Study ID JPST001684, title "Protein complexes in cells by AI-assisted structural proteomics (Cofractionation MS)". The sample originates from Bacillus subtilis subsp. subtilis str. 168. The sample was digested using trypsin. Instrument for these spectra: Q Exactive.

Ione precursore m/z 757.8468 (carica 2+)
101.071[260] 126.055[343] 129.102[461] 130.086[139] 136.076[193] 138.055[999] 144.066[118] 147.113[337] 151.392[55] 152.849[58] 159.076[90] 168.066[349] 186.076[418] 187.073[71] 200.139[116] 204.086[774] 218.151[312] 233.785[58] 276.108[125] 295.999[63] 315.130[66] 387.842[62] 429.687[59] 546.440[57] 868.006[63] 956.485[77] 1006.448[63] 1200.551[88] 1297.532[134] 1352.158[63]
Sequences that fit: {"ADQEDYRQYQAK": "90%"}
Mods: none
Mass error: -0.5 ppm
Share of listed intensity explained: 39%
Bond coverage: 5 of 11
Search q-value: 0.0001
Protein match: Small ribosomal subunit protein bS1 homolog (ypfD, P38494)
Residues: 350-361
Species: Bacillus subtilis
Residues the ladder does not order: A1-D2, E4-D5, Y6-Q10
Labelled peaks: 129.10 [y1-H2O], 147.11 [y1], 218.15 [y2], 101.07 [imm(Q)], 136.08 [imm(Y)], 130.09 [y1-NH3], 1297.53 [b10], 200.14 [y2-H2O], 159.08 [a2], 1200.55 [y9], 956.49 [y7], 187.07 [b2], 315.13 [b3]